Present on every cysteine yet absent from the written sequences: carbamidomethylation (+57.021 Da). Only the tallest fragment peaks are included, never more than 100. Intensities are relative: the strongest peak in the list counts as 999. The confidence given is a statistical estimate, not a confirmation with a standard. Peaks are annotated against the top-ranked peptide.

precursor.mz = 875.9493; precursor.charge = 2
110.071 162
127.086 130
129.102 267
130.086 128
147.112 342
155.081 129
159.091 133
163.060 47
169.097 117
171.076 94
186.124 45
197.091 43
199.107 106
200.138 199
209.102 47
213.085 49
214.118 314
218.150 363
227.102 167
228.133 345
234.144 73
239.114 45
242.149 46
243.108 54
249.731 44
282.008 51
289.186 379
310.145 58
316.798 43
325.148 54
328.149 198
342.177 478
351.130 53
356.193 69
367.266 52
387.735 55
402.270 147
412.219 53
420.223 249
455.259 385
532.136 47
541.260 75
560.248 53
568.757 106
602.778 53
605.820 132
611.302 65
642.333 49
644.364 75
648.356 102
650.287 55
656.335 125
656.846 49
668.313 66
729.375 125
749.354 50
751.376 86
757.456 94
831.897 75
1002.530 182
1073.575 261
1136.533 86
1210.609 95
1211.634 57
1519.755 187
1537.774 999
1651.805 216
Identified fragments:
y1: 147.112
y2: 218.150
y3: 289.186
y4: 402.270
y6: 644.364
y7: 757.456
y9: 1002.530
y10: 1073.575
y11++: 605.820
y14: 1537.774
y15: 1651.805
b2: 214.118
b5: 541.260
b7: 749.354
y1-H2O: 129.102
y1-NH3: 130.086
y2-H2O: 200.138
y14-H2O: 1519.755
b2-NH3: 197.091
b11-NH3++: 602.778
a2: 186.124
internal-PE-CO: 199.107
internal-HA: 209.102
internal-PE: 227.102
internal-LN: 228.133
internal-TH: 239.114
internal-QL: 242.149
internal-NQ: 243.108
internal-PET: 328.149
internal-LNQ: 356.193
internal-PETHAN: 650.287
imm(H): 110.071
Possible identities:
#1 VNPETHANMLNQLAAK, 99%
PTMs: none
Explained intensity: 62%
Cleavages seen: 11 of 15
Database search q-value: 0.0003
Measured neutral mass: 1749.884 Da

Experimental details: Digested with trypsin. Acquisition was done on Q Exactive. The software merged each recognised isotope cluster into one peak at charge 1.